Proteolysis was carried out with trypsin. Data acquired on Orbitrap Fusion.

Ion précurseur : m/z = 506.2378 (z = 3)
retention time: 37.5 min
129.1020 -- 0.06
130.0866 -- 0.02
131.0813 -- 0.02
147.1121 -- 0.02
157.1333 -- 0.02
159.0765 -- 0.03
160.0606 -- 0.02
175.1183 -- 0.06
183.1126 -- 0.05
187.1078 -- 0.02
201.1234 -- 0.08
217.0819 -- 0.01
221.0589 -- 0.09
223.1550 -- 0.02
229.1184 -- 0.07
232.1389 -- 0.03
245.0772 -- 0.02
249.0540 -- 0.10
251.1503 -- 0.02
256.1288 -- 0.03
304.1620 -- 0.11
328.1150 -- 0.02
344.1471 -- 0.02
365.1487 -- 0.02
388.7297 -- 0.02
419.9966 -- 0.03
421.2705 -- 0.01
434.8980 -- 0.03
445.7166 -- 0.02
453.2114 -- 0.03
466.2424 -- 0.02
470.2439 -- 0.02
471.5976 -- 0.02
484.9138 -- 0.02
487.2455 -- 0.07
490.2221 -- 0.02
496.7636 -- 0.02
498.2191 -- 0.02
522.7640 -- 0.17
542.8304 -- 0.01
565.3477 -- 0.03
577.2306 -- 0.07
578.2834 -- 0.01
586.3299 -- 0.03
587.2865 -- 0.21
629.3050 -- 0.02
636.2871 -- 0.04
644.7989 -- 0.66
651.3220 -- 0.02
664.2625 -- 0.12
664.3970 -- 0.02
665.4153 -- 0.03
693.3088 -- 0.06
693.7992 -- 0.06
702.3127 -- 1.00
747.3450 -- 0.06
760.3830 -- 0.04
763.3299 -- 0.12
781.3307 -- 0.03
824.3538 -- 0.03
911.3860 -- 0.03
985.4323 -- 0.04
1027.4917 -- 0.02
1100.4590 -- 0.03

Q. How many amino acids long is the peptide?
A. 13 amino acid residues.

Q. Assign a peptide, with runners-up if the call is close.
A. IDDEANNVRGEER, probability 0.99

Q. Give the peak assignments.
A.
| m/z | ion |
|---|---|
| 175.1183 | y1 +R |
| 304.1620 | y2 +E |
| 490.2221 | y4 +GE |
| 487.2455 | y8++ |
| 522.7640 | y9++ +A |
| 587.2865 | y10++ +E |
| 644.7989 | y11++ +D |
| 702.3127 | y12++ +D |
| 229.1184 | b2 +ID |
| 344.1471 | b3 +D |
| 1027.4917 | b9 |
| 629.3050 | y5-NH3 |
| 578.2834 | y10-H2O++ |
| 636.2871 | y11-NH3++ |
| 693.3088 | y12-H2O++ |
| 693.7992 | y12-NH3++ |
| 201.1234 | a2 |
| 217.0819 | internal DE-CO |
| 245.0772 | internal DE |

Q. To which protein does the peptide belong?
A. butyrate kinase (ackA, C0D054, [Clostridium] asparagiforme), residues 355 to 367; number of other genes with the same peptide: 1.